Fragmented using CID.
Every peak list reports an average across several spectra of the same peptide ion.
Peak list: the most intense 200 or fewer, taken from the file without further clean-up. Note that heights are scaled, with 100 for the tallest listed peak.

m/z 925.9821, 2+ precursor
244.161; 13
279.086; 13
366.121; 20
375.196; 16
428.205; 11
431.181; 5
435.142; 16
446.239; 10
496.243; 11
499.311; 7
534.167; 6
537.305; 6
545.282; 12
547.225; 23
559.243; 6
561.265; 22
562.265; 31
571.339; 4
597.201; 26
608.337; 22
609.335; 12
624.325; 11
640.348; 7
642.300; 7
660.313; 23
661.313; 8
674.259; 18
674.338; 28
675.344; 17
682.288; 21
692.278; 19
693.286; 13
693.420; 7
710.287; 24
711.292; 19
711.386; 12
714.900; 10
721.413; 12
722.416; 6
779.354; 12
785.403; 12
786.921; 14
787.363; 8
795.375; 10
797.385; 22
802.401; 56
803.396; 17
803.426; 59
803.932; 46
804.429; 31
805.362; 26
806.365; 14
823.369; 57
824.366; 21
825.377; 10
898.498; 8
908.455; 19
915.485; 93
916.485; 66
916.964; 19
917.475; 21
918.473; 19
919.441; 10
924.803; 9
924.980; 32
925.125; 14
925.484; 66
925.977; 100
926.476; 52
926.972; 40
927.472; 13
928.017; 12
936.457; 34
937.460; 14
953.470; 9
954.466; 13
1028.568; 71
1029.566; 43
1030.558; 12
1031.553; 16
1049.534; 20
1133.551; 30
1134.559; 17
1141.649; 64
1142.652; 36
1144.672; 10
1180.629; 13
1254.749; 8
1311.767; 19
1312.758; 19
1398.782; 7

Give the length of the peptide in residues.
Residues: 17.

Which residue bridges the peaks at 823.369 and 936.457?
The two peaks differ by 113.088; this matches leucine or isoleucine (L/I), residue mass 113.084.

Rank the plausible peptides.
YDSSSGLLILQLDAMPK
Conf.: 99%
Other possibilities: none

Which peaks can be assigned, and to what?
244.161 y2, 279.086 b2, 366.121 b3, 375.196 y3, 428.205 internal-QLDA, 435.142 b4-H2O, 446.239 y4, 561.265 y5, 571.339 y10++, 597.201 b6, 674.338 y6, 675.344 y6 13C, 682.288 a7, 692.278 b7-H2O, 693.286 b7-H2O 13C, 710.287 b7, 711.292 b7 13C, 786.921 y15++, 795.375 a8, 802.401 y7, 803.396 y7 13C, 805.362 b8-H2O, 806.365 b8-H2O 13C, 823.369 b8, 824.366 b8 13C, 825.377 b8 13C2, 908.455 a9, 915.485 y8, 916.485 y8 13C, 916.964 p-H2O++, 917.475 p-H2O++ 13C, 925.977 p++, 926.476 p++ 13C, 926.972 p++ 13C2, 927.472 p++ 13C3, 936.457 b9, 937.460 b9 13C, 1028.568 y9, 1029.566 y9 13C, 1030.558 y9 13C2, 1031.553 b10-H2O, 1049.534 b10, 1141.649 y10, 1142.652 y10 13C, 1254.749 y11, 1311.767 y12, 1312.758 y12 13C, 1398.782 y13

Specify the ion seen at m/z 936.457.
m/z 936.457 = b9; the first 9 residues (YDSSSGLLI), charge 1+.

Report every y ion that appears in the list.
y2, y3, y4, y5, y6, y7, y8, y9, y10, y11, y12, y13 and y15.

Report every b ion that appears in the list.
b2, b3, b6, b7, b8, b9 and b10.